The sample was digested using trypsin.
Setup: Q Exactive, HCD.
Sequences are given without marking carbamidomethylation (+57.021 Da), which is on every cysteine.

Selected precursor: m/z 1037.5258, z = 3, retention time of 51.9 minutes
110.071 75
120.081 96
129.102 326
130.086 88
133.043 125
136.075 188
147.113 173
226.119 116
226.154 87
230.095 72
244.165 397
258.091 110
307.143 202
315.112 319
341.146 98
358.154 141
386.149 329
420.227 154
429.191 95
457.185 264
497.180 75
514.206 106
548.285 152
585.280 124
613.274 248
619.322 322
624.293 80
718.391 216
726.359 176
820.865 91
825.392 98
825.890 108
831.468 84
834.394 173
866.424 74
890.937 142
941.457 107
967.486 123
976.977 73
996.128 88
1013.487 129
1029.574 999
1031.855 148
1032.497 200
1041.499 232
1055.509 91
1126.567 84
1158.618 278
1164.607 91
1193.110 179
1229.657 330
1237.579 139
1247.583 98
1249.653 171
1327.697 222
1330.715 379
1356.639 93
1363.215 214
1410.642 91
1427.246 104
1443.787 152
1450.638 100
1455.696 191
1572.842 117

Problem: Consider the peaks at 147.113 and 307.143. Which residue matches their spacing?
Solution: Gap of 160.030 observed, consistent with residue mass 160.031 for cysteine (C) with carbamidomethylation.

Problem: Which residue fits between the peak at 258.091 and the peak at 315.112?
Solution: Measured gap 57.021 versus residue mass 57.021: a match to glycine (G).

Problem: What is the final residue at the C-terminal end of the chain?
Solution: Lysine, symbol K.

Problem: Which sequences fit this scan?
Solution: CPGAAGVLGPHTEYKELTAEPTIVAQLCK
Confidence in the match: 99%
Lower-ranked matches: nothing close

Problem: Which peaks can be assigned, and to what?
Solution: y1 = 147.113, y2 = 307.143, y3 = 420.227, y4 = 548.285, y5 = 619.322, y6 = 718.391, y7 = 831.468, y9 = 1029.574, y10 = 1158.618, y11 = 1229.657, y13 = 1443.787, y20++ = 1164.607, y21++ = 1193.110, y22++ = 1249.653, y24++ = 1327.697, y25++ = 1363.215, y27++ = 1427.246, b2 = 258.091, b3 = 315.112, b4 = 386.149, b5 = 457.185, b6 = 514.206, b7 = 613.274, b8 = 726.359, b13 = 1247.583, b13++ = 624.293, b14 = 1410.642, b16++ = 834.394, b17++ = 890.937, b18++ = 941.457, b19++ = 976.977, b20++ = 1041.499, y1-H2O = 129.102, y1-NH3 = 130.086, b16-H2O++ = 825.392, b20-H2O++ = 1032.497, a1 = 133.043, a2 = 230.095, a4 = 358.154, a5 = 429.191, a7 = 585.280, precursor-NH3+++ = 1031.855, internal PGA = 226.119, imm H = 110.071, imm Y = 136.075, b16-H2O++ M+1 = 825.890

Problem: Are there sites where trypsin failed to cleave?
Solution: Yes, 1; the enzyme did not cut after K15.

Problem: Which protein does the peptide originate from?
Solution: Thiamine-triphosphatase (THTPA, Q9BU02), residues 66 to 94.

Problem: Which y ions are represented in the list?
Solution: y1, y2, y3, y4, y5, y6, y7, y9, y10, y11, y13, y20, y21, y22, y24, y25 and y27.

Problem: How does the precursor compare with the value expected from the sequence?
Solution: The error is -0.7 ppm relative to the theoretical m/z of 1037.5265.